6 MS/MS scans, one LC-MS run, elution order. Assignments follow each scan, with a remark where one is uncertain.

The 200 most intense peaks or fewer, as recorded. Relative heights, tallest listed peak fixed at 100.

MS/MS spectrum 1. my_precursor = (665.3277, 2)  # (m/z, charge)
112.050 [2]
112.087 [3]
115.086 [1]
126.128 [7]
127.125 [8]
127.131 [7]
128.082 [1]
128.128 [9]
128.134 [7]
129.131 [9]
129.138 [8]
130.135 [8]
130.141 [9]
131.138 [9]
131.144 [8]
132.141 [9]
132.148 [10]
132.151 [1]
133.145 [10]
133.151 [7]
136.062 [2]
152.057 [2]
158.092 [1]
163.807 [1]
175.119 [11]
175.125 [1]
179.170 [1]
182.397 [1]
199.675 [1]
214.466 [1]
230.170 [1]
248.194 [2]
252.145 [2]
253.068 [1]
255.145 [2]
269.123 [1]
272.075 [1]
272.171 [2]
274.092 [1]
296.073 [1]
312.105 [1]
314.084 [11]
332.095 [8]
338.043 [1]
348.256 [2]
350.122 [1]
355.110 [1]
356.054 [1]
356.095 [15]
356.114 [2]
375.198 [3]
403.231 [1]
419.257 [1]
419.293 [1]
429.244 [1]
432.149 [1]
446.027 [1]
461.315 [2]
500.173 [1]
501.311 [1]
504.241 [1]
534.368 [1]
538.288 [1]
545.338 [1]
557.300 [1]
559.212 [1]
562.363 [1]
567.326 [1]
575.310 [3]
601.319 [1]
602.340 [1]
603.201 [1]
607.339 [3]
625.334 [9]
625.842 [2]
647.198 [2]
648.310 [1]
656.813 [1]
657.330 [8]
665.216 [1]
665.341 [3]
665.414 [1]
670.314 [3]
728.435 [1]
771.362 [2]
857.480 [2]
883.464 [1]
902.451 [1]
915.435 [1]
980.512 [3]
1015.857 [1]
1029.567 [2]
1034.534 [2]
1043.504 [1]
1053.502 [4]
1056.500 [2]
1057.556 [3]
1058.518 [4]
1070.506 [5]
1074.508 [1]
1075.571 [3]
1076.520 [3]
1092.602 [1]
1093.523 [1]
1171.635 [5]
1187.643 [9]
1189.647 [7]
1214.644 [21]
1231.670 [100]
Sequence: (tmtpro)-RTPS(ph)EAER
Confidence: 0.85
Could also be: something else (0.15)
Peaks accounted for: 112.09 [R-NH3 immonium]; 126.13 [reporter ion]; 127.13 [reporter ion]; 127.13 [reporter ion]; 128.13 [reporter ion]; 128.13 [reporter ion]; 129.13 [reporter ion]; 129.14 [reporter ion]; 130.14 [reporter ion]; 130.14 [reporter ion]; 131.14 [reporter ion]; 131.14 [reporter ion]; 132.14 [reporter ion]; 132.15 [reporter ion]; 132.15 [reporter ion]; 133.15 [reporter ion]; 133.15 [reporter ion]; 158.09 [y1-NH3]; 175.12 [y1]; 375.20 [y3]; 429.24 [b5-H3PO4++]; 461.32 [b1]; 504.24 [y4]; 534.37 [a2]; 545.34 [b2-NH3]; 562.36 [b2]; 656.81 [precursor-NH3++]; 670.31 [y6-H3PO4]; 728.44 [b4-H3PO4]; 771.36 [y7-H3PO4]; 857.48 [b5-H3PO4]; 1057.56 [b7-H3PO4]

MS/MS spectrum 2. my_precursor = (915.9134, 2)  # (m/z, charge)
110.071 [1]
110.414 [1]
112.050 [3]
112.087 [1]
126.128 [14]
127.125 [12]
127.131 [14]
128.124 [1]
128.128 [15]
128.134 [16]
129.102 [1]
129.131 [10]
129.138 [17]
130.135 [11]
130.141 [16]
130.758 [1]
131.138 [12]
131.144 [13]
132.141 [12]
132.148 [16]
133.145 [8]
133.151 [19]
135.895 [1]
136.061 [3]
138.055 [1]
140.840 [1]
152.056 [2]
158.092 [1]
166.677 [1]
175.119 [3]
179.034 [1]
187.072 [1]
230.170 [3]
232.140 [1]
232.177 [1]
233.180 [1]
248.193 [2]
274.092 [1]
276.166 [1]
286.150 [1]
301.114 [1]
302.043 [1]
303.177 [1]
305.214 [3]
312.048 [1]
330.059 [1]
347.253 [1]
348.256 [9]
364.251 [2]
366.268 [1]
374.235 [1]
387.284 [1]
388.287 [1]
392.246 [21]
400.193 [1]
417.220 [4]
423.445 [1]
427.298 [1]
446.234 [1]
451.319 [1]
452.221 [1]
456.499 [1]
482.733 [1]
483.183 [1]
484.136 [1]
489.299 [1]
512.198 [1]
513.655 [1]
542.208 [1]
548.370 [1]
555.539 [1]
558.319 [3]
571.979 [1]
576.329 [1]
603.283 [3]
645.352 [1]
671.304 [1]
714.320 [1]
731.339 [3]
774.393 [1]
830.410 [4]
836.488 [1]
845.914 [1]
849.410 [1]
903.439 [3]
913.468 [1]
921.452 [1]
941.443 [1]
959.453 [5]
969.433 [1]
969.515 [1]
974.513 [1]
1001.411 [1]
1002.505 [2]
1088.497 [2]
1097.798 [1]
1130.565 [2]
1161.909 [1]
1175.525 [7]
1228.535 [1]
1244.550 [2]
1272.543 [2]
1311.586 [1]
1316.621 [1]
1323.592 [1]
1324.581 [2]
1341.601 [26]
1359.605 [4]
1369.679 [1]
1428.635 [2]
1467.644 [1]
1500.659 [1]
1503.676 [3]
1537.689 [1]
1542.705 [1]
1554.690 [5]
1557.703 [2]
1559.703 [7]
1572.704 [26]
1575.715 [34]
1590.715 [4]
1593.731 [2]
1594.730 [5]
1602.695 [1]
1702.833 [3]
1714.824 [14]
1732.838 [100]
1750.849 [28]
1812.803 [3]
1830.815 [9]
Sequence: (tmtpro)-SPS(ph)SEEVQGENAGR
Confidence: 0.80
Could also be: (tmtpro)-S(ph)PSSEEVQGENAGR (0.15)
The fragments leave the site open.
Peaks accounted for, taking the likeliest candidate: 112.09 [R-NH3 immonium]; 126.13 [reporter ion]; 127.13 [reporter ion]; 127.13 [reporter ion]; 128.12 [reporter ion]; 128.13 [reporter ion]; 128.13 [reporter ion]; 129.13 [reporter ion]; 129.14 [reporter ion]; 130.14 [reporter ion]; 130.14 [reporter ion]; 131.14 [reporter ion]; 131.14 [reporter ion]; 132.14 [reporter ion]; 132.15 [reporter ion]; 133.15 [reporter ion]; 133.15 [reporter ion]; 158.09 [y1-NH3]; 175.12 [y1]; 232.14 [y2]; 286.15 [y3-NH3]; 301.11 [int(GEN)]; 303.18 [y3]; 305.21 [cleaved tag]; 364.25 [a1]; 392.25 [b1]; 400.19 [y4-NH3]; 417.22 [y4]; 489.30 [b2]; 558.32 [b3-H3PO4]; 603.28 [y6]; 645.35 [b4-H3PO4]; 671.30 [y13-H3PO4++]; 714.32 [y7-NH3]; 731.34 [y7]; 774.39 [b5-H3PO4]; 830.41 [y8]; 903.44 [b6-H3PO4]; 941.44 [y9-H2O]; 959.45 [y9]; 1001.41 [b6]; 1002.51 [b7-H3PO4]; 1088.50 [y10]; 1130.57 [b8-H3PO4]; 1175.53 [y11]; 1228.54 [b8]; 1244.55 [y12-H3PO4]; 1316.62 [b10-H3PO4]; 1341.60 [y13-H3PO4]; 1830.82 [precursor]

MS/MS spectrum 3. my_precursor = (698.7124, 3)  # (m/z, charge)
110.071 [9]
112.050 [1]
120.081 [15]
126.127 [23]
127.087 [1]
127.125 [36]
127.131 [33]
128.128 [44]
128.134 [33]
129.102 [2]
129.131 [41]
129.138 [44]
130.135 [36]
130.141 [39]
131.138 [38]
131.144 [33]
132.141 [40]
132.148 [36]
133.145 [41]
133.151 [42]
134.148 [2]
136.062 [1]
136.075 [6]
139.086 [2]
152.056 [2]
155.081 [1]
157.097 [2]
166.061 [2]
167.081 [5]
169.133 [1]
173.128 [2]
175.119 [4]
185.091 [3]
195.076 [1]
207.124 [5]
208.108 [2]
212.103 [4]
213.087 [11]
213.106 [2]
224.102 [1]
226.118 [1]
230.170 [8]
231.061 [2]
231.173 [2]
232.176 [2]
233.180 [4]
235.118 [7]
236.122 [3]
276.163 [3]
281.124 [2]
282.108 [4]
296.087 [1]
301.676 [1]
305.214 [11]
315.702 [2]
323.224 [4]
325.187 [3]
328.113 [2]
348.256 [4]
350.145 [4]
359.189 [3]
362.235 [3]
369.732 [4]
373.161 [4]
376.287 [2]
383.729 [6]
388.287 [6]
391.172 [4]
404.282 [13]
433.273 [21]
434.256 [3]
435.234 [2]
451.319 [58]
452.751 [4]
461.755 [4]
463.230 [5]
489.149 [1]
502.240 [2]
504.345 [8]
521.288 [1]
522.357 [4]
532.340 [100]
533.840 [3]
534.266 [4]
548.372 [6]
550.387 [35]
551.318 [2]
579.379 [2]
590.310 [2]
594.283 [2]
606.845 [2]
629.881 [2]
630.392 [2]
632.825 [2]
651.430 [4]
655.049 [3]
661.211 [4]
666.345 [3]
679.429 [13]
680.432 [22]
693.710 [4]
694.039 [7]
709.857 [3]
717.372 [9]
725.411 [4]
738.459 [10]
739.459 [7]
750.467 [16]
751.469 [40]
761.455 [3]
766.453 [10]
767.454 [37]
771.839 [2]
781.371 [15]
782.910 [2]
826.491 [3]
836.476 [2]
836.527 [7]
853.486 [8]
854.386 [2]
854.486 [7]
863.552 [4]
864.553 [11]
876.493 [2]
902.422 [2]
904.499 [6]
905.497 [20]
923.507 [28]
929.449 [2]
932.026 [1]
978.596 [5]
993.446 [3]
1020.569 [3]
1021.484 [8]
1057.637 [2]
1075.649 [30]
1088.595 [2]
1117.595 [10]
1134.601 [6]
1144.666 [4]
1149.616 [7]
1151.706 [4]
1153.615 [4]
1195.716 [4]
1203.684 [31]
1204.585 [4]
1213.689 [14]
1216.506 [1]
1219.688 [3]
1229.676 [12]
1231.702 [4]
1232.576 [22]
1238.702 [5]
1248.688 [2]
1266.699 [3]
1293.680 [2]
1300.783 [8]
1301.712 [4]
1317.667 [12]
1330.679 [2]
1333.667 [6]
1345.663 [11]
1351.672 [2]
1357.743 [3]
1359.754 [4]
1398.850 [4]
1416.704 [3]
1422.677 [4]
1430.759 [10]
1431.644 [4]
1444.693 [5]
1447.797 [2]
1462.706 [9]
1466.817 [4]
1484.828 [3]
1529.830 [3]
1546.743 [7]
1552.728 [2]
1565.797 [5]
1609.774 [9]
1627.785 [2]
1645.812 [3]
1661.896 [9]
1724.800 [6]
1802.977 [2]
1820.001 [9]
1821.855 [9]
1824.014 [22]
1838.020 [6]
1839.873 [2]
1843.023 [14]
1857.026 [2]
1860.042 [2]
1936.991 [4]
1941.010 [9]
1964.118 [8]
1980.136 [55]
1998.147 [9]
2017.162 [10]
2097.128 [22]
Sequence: (tmtpro)-GAVPHSS(ph)PNLAEVK(tmtpro)
Confidence: 0.95
Could also be: none found
Peaks accounted for: 110.07 [H immonium]; 126.13 [reporter ion]; 127.13 [reporter ion]; 127.13 [reporter ion]; 128.13 [reporter ion]; 128.13 [reporter ion]; 129.13 [reporter ion]; 129.14 [reporter ion]; 130.14 [reporter ion]; 130.14 [reporter ion]; 131.14 [reporter ion]; 131.14 [reporter ion]; 132.14 [reporter ion]; 132.15 [reporter ion]; 133.15 [reporter ion]; 133.15 [reporter ion]; 134.15 [reporter ion]; 305.21 [cleaved tag]; 325.19 [int(PNL)]; 362.24 [b1]; 383.73 [b5++]; 433.27 [b2]; 451.32 [y1]; 461.76 [b7-H3PO4++]; 489.15 [int(PHSS(ph))]; 504.35 [a3]; 532.34 [b3]; 550.39 [y2]; 679.43 [y3]; 738.46 [a5]; 739.46 [a5 13C]; 750.47 [y4]; 766.45 [b5]; 853.49 [b6]; 854.49 [b6 13C]; 863.55 [y5]

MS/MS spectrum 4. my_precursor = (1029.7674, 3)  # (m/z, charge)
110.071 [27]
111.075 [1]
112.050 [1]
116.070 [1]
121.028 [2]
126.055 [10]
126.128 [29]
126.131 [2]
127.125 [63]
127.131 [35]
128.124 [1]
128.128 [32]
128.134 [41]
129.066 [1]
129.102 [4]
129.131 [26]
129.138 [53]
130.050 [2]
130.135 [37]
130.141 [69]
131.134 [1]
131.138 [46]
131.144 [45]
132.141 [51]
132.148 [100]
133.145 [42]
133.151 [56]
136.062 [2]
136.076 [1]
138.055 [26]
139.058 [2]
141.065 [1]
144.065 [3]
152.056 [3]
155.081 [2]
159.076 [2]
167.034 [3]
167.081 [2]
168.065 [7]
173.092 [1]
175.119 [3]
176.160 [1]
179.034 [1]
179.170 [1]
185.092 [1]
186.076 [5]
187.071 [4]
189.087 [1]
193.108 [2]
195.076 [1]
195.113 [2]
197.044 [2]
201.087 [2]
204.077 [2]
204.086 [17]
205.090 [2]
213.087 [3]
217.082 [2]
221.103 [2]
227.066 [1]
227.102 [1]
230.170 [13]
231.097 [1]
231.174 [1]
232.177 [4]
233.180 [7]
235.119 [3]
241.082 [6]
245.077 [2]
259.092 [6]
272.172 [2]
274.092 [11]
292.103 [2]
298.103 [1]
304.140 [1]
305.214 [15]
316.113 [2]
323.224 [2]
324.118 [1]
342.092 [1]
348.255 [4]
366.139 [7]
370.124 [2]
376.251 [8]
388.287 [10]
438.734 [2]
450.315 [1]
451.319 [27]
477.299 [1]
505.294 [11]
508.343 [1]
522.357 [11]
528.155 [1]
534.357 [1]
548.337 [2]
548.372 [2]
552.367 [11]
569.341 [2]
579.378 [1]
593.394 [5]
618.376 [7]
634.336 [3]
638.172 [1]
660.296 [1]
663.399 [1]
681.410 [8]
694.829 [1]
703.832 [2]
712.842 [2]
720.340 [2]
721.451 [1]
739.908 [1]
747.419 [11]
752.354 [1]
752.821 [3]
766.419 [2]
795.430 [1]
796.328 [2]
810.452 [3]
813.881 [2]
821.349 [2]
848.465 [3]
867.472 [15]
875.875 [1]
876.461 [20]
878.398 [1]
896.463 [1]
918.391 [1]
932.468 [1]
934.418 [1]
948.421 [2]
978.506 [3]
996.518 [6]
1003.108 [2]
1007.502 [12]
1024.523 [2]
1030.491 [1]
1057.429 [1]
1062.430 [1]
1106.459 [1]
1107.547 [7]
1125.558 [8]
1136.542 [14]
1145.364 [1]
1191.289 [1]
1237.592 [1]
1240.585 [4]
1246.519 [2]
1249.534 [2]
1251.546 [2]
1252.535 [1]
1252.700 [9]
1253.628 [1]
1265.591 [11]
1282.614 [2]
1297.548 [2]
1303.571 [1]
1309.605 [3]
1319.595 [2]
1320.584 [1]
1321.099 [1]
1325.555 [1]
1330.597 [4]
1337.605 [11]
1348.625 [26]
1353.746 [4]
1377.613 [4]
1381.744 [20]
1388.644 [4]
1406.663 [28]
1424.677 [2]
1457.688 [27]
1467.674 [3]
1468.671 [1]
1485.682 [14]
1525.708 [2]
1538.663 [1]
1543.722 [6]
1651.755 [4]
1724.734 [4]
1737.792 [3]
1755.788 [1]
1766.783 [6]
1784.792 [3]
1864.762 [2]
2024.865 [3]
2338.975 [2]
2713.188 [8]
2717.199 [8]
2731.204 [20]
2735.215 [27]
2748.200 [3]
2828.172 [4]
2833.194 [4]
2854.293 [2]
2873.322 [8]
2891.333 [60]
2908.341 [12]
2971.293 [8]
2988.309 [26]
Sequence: (tmtpro)-AELEEMEET(ph)HPS(ph)DEEGEETK(tmtpro)
Confidence: 0.99
Could also be: none found
Peaks accounted for: 110.07 [H immonium]; 111.08 [H immonium 13C]; 126.13 [reporter ion]; 126.13 [reporter ion]; 127.13 [reporter ion]; 127.13 [reporter ion]; 128.12 [reporter ion]; 128.13 [reporter ion]; 128.13 [reporter ion]; 129.13 [reporter ion]; 129.14 [reporter ion]; 130.14 [reporter ion]; 130.14 [reporter ion]; 131.13 [reporter ion]; 131.14 [reporter ion]; 131.14 [reporter ion]; 132.14 [reporter ion]; 132.15 [reporter ion]; 133.15 [reporter ion]; 133.15 [reporter ion]; 298.10 [int(EEG-H2O)]; 305.21 [cleaved tag]; 316.11 [int(EEG)]; 348.26 [a1]; 376.25 [b1]; 451.32 [y1]; 477.30 [a2]; 505.29 [b2]; 534.36 [y2-H2O]; 552.37 [y2]; 618.38 [b3]; 638.17 [int(PS(ph)DEE)]; 663.40 [y3-H2O]; 681.41 [y3]; 703.83 [y10-H3PO4++]; 747.42 [b4]; 752.82 [y10++]; 810.45 [y4]; 821.35 [y11++]; 848.47 [a5]; 867.47 [y5]; 876.46 [b5]; 978.51 [y6-H2O]; 996.52 [y6]; 1007.50 [b6]; 1057.43 [y15-H3PO4++]; 1107.55 [y7-H2O]; 1125.56 [y7]; 1136.54 [b7]; 1237.59 [a8]; 1240.59 [y8]; 1265.59 [b8]; 1309.61 [y9-H3PO4]; 1348.63 [b9-H3PO4]; 1406.66 [y10-H3PO4]; 1485.68 [b10-H3PO4]; 1543.72 [y11-H3PO4]; 1724.73 [y12-H3PO4]; 1864.76 [b13-H3PO4]

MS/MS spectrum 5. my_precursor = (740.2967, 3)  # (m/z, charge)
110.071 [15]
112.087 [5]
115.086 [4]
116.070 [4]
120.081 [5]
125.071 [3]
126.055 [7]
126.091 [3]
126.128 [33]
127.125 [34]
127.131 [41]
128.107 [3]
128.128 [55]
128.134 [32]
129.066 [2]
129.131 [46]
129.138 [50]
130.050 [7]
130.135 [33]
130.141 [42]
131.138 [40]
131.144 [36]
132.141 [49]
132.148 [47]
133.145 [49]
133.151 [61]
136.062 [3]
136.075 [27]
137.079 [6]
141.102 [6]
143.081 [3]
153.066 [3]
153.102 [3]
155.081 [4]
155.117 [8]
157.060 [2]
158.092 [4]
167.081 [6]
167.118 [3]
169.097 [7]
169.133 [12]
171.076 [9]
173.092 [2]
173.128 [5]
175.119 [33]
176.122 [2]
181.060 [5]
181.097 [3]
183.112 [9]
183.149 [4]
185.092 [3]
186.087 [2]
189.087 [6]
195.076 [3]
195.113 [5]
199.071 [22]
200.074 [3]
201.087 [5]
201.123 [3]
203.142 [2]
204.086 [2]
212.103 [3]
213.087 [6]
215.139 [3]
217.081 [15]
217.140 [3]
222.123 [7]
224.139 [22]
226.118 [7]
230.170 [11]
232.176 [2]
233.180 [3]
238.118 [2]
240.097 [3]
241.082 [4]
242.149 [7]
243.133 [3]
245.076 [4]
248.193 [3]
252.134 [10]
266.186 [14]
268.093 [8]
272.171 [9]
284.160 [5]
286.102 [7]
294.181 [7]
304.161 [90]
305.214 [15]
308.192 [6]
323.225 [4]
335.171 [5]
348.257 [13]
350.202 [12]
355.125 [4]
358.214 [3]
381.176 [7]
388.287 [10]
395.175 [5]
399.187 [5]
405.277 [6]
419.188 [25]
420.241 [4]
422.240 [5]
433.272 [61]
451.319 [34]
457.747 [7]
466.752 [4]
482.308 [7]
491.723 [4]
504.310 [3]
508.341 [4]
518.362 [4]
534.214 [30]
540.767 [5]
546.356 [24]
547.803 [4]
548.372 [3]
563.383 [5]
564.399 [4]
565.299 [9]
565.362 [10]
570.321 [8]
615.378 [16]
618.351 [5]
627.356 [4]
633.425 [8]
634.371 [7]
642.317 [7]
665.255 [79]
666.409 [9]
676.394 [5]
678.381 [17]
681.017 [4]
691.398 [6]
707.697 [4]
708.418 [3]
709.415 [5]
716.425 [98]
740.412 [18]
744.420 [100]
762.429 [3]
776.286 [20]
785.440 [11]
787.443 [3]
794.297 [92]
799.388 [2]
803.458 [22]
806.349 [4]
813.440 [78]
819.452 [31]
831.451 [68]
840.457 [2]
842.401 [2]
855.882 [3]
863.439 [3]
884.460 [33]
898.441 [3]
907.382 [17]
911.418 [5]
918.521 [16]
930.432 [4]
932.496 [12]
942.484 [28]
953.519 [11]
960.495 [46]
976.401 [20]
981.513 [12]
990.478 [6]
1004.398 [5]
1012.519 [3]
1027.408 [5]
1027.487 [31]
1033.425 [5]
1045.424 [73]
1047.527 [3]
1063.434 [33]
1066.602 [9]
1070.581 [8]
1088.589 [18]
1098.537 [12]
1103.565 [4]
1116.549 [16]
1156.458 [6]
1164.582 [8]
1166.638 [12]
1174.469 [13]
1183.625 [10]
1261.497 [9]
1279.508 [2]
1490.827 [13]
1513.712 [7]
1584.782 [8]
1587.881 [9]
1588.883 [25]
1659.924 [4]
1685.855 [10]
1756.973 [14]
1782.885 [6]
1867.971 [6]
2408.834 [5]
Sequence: (tmtpro)-QLS(ph)ESESS(ph)LEMDDER
Confidence: 0.90
Could also be: (tmtpro)-QLS(ph)ESES(ph)SLEMDDER (0.05)
The fragments leave the site open.
Peaks accounted for, taking the likeliest candidate: 112.09 [R-NH3 immonium]; 126.13 [reporter ion]; 127.13 [reporter ion]; 127.13 [reporter ion]; 128.13 [reporter ion]; 128.13 [reporter ion]; 129.13 [reporter ion]; 129.14 [reporter ion]; 130.14 [reporter ion]; 130.14 [reporter ion]; 131.14 [reporter ion]; 131.14 [reporter ion]; 132.14 [reporter ion]; 132.15 [reporter ion]; 133.15 [reporter ion]; 133.15 [reporter ion]; 158.09 [y1-NH3]; 175.12 [y1]; 176.12 [y1 13C]; 304.16 [y2]; 305.21 [cleaved tag]; 405.28 [a1]; 419.19 [y3]; 433.27 [b1]; 518.36 [a2]; 534.21 [y4]; 546.36 [b2]; 615.38 [b3-H3PO4]; 665.26 [y5]; 744.42 [b4-H3PO4]; 776.29 [y6-H2O]; 794.30 [y6]; 831.45 [b5-H3PO4]; 842.40 [b4]; 907.38 [y7]; 911.42 [b5-H2O]; 960.50 [b6-H3PO4]; 976.40 [y8-H3PO4]; 1047.53 [b7-H3PO4]; 1063.43 [y9-H3PO4]; 1279.51 [y11-H3PO4]

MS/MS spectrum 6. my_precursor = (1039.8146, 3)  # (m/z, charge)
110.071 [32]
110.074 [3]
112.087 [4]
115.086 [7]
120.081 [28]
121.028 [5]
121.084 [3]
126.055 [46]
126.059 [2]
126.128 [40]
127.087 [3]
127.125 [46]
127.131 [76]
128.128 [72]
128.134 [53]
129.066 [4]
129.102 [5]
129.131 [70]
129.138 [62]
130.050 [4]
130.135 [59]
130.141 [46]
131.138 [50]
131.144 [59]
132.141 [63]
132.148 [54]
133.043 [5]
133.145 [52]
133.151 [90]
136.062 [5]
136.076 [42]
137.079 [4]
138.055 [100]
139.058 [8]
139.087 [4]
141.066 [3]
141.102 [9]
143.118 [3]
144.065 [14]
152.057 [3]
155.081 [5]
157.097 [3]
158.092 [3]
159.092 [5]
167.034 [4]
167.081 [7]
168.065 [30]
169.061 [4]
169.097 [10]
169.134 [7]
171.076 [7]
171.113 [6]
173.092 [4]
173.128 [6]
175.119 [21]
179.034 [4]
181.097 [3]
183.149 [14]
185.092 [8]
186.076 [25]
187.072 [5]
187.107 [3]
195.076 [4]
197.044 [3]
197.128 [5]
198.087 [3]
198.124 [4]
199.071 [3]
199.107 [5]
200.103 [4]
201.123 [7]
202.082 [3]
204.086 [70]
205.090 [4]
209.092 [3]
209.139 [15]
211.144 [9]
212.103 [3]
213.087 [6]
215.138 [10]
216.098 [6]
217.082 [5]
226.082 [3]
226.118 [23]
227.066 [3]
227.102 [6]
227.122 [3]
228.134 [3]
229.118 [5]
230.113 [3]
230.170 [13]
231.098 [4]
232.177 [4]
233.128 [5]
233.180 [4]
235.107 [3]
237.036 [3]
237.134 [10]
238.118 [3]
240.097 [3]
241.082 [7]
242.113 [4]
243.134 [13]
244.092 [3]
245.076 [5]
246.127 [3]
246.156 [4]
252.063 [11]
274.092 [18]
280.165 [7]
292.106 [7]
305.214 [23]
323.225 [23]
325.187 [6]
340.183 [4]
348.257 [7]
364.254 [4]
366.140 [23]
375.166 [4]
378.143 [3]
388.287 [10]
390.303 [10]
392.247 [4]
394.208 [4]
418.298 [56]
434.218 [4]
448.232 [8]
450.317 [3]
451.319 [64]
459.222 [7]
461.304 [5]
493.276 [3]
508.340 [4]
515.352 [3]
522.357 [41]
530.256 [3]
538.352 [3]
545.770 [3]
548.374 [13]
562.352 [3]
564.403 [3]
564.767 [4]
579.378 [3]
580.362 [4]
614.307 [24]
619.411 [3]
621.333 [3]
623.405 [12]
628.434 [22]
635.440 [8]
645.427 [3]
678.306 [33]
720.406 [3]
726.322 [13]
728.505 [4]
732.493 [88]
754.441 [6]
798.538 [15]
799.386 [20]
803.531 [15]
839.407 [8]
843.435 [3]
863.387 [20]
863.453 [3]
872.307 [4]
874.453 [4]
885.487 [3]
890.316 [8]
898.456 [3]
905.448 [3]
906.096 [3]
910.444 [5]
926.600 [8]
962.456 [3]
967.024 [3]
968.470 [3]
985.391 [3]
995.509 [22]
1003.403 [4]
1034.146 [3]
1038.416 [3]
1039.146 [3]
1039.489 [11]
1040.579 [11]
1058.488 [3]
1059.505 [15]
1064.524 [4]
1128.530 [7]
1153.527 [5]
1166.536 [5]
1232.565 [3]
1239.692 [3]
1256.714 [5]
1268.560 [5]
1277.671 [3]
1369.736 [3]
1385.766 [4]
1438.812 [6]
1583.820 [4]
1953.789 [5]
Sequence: (tmtpro)-IPIVAQNSEEES(ph)PLS(ph)PVGQPM(ox)GMAR
Confidence: 0.95
Could also be: (tmtpro)-IPIVAQNSEEES(ph)PLS(ph)PVGQPMGM(ox)AR (0.05)
The fragments leave the site open.
Peaks accounted for, taking the likeliest candidate: 112.09 [R-NH3 immonium]; 126.13 [reporter ion]; 127.13 [reporter ion]; 127.13 [reporter ion]; 128.13 [reporter ion]; 128.13 [reporter ion]; 129.13 [reporter ion]; 129.14 [reporter ion]; 130.14 [reporter ion]; 130.14 [reporter ion]; 131.14 [reporter ion]; 131.14 [reporter ion]; 132.14 [reporter ion]; 132.15 [reporter ion]; 133.15 [reporter ion]; 133.15 [reporter ion]; 158.09 [y1-NH3]; 175.12 [y1]; 246.16 [y2]; 305.21 [cleaved tag]; 390.30 [a1]; 418.30 [b1]; 434.22 [y4]; 515.35 [b2]; 530.26 [y10++]; 564.77 [y11-H3PO4++]; 614.31 [y6-CH4SO]; 628.43 [b3]; 678.31 [y6]; 798.54 [b5]; 799.39 [y8-CH4SO]; 863.39 [y8]; 898.46 [y9-CH4SO]; 926.60 [b6]; 962.46 [y9]; 995.51 [y10-CH4SO]; 1034.15 [precursor-NH3+++]; 1059.51 [y10]; 1128.53 [y11-H3PO4]; 1239.69 [b9-NH3]; 1256.71 [b9]; 1385.77 [b10]; 1583.82 [b12-H3PO4]

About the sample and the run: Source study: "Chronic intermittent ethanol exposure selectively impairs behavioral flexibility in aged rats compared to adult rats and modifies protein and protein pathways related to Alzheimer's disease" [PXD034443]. Organism(s): Rattus norvegicus. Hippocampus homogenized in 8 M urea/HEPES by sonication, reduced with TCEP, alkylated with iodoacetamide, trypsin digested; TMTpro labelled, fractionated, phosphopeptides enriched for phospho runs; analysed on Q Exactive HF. Conditions of this sample: material: hippocampus; time: aged (70 weeks old at start); extract: phosphopeptide enrichment; tmt mix: ethanol gavage and water gavage rats; fraction: 11. Proteins were cut into peptides with trypsin. Instrument used: Q Exactive HF.